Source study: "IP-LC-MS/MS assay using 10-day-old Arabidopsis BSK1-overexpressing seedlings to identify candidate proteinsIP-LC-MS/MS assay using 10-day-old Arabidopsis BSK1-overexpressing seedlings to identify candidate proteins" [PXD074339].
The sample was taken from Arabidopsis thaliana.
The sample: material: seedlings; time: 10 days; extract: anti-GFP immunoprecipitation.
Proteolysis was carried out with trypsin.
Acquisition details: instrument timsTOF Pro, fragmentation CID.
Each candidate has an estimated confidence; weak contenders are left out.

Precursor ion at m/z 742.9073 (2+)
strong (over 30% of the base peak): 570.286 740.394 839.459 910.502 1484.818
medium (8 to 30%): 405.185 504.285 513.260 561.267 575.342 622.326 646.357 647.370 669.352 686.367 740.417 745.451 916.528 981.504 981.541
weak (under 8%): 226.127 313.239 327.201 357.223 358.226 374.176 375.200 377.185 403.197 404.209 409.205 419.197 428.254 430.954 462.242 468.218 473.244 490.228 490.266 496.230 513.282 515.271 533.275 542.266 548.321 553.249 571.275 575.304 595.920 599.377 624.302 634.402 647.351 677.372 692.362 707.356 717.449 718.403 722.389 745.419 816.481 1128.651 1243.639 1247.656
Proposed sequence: IKDFAAVAVGSNHR - very strong, 99%
Elemental formula: C65H105N21O19
Precursor error: +7.1 ppm
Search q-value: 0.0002
Identified fragments: b3 357.223; internal DFAA 405.185; y3-NH3 409.205; internal KDFA 462.242; y4-NH3 496.230; b4 504.285; y4 513.260; y5-NH3 553.249; y5 570.286; y12 2+ 622.326; b6 646.357; b13-NH3 2+ 647.351; y6 669.352; y13-H2O 2+ 677.372; y13 2+ 686.367; y7-H2O 722.389; y7 740.394; b7 745.419; b8 816.481; y8 839.459; y9 910.502; y10 981.504; y12 1243.639; parent 1484.818